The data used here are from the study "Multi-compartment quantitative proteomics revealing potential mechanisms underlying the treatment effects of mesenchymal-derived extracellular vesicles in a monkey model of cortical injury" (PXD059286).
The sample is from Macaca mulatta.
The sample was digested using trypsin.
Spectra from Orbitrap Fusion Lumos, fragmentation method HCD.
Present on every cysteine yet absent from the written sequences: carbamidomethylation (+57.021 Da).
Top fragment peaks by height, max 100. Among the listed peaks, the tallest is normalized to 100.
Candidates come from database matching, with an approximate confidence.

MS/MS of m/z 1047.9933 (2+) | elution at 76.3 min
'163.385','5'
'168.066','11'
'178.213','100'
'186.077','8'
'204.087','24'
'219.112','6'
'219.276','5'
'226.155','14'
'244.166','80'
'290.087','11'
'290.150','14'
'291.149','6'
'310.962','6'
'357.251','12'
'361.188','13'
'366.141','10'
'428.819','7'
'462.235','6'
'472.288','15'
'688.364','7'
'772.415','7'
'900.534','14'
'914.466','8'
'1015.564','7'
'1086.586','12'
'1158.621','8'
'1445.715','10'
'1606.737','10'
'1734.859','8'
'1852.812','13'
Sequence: AAFAECCQAADKAACLLPK 0.90
Theoretical neutral mass: 2093.9697 Da
Intensity explained: 39%
Backbone bonds with an ion: 8 of 18
Neutral mass: 2093.972 Da
Annotated peaks: 244.166 (y2+), 357.251 (y3+), 900.534 (y8+), 1015.564 (y9+), 1086.586 (y10+), 1445.715 (y13+), 290.150 (b3+), 361.188 (b4+), 226.155 (y2-H2O+)